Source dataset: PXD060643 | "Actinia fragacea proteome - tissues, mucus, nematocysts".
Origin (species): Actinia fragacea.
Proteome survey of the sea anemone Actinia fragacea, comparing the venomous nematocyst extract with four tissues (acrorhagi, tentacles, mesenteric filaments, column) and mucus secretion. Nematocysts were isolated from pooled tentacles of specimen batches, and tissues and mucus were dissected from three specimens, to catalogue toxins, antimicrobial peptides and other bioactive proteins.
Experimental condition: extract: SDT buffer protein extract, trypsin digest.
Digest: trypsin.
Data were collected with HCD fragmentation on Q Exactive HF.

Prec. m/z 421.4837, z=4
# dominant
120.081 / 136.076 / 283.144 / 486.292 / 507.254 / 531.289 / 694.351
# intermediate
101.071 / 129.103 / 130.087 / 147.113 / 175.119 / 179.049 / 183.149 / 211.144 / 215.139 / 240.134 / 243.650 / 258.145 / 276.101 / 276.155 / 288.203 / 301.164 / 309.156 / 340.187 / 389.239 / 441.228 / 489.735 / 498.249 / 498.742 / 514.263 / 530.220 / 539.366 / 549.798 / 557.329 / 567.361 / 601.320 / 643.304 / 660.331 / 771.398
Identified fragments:
- 101.071: immonium Q
- 129.103: y1-H2O
- 130.087: y1-NH3
- 147.113: y1
- 243.650: y4++
- 258.145: y2-H2O
- 276.155: y2
- 340.187: int PLE
- 389.239: y3
- 441.228: b7-H2O++
- 486.292: y4
- 498.249: b8-H2O++
- 498.742: b8-NH3++
- 507.254: b8++
- 514.263: int RDEL
- 530.220: b4
- 557.329: y5
- 643.304: b5
- 771.398: b6
Proposed peptide: ERDELKQNIAPLEK
Match probability: 0.99
PTMs: none | Formula: C72H123N21O25 | Calculated mass: 1681.8999 Da | Explained intensity: 39% | Bonds covered: 9 of 13 | Source protein: Major antigen-like (LOC116302485, A0A6P8ILG1) | Location: 473-486 | Precursor neutral mass: 1681.906 Da | Order taken from the database: E1-E4, Q7-N8